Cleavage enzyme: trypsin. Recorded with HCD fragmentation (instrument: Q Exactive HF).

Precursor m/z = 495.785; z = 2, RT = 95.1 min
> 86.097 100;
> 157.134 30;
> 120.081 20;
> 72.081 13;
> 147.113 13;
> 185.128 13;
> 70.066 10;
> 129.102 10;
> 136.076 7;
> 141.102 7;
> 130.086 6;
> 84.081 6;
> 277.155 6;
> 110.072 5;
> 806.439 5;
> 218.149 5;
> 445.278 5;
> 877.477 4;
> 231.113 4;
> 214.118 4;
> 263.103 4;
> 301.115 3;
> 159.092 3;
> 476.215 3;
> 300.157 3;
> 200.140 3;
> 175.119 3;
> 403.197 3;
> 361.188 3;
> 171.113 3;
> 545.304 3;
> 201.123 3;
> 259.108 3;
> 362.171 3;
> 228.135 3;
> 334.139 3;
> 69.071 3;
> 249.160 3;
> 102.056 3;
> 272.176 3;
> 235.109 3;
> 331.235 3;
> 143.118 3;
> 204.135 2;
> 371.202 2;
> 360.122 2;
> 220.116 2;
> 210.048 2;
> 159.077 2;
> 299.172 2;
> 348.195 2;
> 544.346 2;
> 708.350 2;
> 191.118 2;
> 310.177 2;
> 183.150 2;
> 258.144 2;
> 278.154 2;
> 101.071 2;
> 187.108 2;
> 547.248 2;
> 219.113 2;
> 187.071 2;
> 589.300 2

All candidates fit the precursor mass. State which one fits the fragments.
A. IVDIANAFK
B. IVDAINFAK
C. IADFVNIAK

Candidate C, IADFVNIAK. Matches (b and y ions) = 2 for A, 3 for B and 9 for C.

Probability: 99%
Matched peaks:
72.08	immonium V
84.08	immonium K-NH3
86.10	immonium L/I
120.08	immonium F
129.10	y(1)-H2O
130.09	y(1)-NH3
147.11	y(1)
157.13	a(2)
159.08	internal AD-CO
185.13	b(2)
187.07	internal AD
200.14	y(2)-H2O
201.12	y(2)-NH3
214.12	internal VN
218.15	y(2)
228.14	internal NI
235.11	internal DF-CO
263.10	internal DF
299.17	internal NIA
300.16	b(3)
331.24	y(3)
334.14	internal ADF
361.19	internal FVN
362.17	internal DFV
445.28	y(4)
476.22	internal DFVN
544.35	y(5)
806.44	y(7)
877.48	y(8)